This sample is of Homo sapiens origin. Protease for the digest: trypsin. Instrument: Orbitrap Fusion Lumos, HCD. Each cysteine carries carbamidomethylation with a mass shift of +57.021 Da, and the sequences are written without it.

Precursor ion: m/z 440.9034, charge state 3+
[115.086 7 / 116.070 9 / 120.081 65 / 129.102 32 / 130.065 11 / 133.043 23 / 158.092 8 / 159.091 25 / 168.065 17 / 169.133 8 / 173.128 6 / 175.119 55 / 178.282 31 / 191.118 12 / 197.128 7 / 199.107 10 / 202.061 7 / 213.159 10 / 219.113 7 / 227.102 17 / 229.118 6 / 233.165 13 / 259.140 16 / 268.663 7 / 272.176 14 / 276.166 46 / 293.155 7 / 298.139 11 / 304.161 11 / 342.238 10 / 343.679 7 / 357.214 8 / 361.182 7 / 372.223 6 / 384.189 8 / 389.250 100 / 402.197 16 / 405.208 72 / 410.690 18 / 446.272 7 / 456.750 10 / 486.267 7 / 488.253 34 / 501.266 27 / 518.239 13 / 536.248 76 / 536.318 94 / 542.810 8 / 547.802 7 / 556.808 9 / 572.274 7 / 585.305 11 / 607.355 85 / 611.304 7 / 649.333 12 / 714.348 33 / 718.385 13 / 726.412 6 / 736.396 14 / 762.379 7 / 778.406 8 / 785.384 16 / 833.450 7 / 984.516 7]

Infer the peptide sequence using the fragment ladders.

Precursor neutral mass is 1319.688 Da (m/z 440.9034, charge state 3+).

Reading the y ions from the C-terminus, with water plus a proton (19.018) as the start:
y1 175.119: +156.101 = R
y2 276.166: +101.047 = T
y3 389.250: +113.084 = L/I
y4 536.318: +147.068 = F
y5 607.355: +71.037 = A
y6 736.396: +129.041 = E
y7 833.450: +97.054 = P
Gap from the last y ion to MH+: 487.25 = unidentified residues

From a start of one proton (1.007), the b ions read from the N-terminal end:
b? 488.253: +487.246 = unidentified residues
b? 585.305: +97.052 = P
b? 714.348: +129.043 = E
b? 785.384: +71.036 = A

These singly charged ions give only part of the sequence: [487.246 Da]PEAFLTR. L = Leu or Ile.

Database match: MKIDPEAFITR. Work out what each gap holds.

The gap of 487.246 is MKID, calculated 487.246.
Whole peptide: calculated 1319.691 Da, measured 1319.688.

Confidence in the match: confident
Fragment annotation: 120.081 -> immonium F, 158.092 -> y1-NH3+, 175.119 -> y1+, 191.118 -> internal AF-CO, 199.107 -> internal PE-CO, 219.113 -> internal AF, 227.102 -> internal PE, 229.118 -> internal ID, 259.140 -> y2-NH3+, 268.663 -> y4++, 276.166 -> y2+, 293.155 -> b5++, 298.139 -> internal PEA, 357.214 -> internal KID, 372.223 -> y3-NH3+, 384.189 -> b7-H2O++, 389.250 -> y3+, 488.253 -> b4+, 536.318 -> y4+, 585.305 -> b5+, 607.355 -> y5+, 714.348 -> b6+, 718.385 -> y6-H2O+, 736.396 -> y6+, 785.384 -> b7+, 833.450 -> y7+